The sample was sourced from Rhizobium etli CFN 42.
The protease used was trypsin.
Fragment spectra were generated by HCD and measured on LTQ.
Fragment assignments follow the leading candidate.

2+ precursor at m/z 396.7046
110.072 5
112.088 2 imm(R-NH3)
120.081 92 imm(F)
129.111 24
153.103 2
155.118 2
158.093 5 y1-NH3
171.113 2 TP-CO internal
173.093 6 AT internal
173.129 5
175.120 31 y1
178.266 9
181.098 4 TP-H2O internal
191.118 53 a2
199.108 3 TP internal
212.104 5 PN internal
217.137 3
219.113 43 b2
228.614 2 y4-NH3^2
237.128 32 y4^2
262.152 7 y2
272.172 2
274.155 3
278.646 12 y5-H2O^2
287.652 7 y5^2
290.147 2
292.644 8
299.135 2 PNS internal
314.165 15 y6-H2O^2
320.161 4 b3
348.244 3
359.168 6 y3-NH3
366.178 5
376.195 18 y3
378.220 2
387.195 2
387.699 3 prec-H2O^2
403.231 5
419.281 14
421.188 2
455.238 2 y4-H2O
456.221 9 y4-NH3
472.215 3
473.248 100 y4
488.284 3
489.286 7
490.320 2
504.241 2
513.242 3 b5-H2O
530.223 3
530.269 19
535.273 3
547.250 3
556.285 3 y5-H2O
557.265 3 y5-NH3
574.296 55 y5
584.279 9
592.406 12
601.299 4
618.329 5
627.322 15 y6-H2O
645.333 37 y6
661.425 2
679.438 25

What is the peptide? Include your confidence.
FATPNSR
Confidence: very high
Competing matches: none